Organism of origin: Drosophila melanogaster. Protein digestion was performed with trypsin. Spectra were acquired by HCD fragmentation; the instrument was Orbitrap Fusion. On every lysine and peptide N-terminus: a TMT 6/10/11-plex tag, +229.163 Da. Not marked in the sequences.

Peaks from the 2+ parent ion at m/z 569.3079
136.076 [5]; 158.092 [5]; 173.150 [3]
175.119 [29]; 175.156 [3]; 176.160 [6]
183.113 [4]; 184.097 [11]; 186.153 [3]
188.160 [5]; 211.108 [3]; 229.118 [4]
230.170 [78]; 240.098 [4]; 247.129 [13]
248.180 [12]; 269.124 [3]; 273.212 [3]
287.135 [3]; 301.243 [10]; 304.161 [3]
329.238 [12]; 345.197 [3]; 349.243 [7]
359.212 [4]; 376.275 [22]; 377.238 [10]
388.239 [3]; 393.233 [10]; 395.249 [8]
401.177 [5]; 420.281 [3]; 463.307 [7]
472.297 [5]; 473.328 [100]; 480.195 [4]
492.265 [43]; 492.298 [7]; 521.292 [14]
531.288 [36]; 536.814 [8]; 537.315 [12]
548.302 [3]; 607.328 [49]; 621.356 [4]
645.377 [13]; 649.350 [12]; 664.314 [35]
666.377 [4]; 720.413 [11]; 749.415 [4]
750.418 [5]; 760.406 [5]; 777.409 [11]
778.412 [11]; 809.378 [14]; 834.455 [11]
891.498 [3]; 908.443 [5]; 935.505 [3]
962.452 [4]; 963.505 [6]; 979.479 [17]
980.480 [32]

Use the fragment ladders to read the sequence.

Precursor record: m/z 569.3079 | charge 2+ | neutral mass 1136.601 Da.

From a start of water plus a proton (19.018), the y ions read from the C-terminal end:
y1 175.119: +156.101 = R
y2 304.161: +129.042 = E
y4 531.288: +227.127 = a mass that would fit A + R, or L/I + N, or Q + V
y6 809.378: +278.090 = a mass that would fit D + Y, or F + M, or M + M(+15.99)
Last y -> MH+ (whole peptide): 328.23 = V with the terminal +229.16

b series, reading in from the N-terminus, initial value a proton (1.007):
b1 329.238: +328.231 = V with the terminal +229.16
b2 492.298: +163.060 = Y
b3 607.328: +115.030 = D
b4 720.413: +113.085 = L/I
b5 834.455: +114.042 = N
b6 963.505: +129.050 = E
From the final b ion to the whole peptide (MH+ minus water): 156.09 = R

VYDLNER matches; calculated mass 1136.603 Da. Note that the steps do not separate L from I.

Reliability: near certain
Identified fragments:
230.170	whole tag
607.328	b(3)+
531.288	y(4)+
175.119	y(1)+
809.378	y(6)+
329.238	b(1)+
720.413	b(4)+
834.455	b(5)+
301.243	a(1)+
492.298	b(2)+
963.505	b(6)+
158.092	y(1)-NH3+
136.076	Y immonium
401.177	y(3)-NH3+
304.161	y(2)+
935.505	a(6)+
287.135	y(2)-NH3+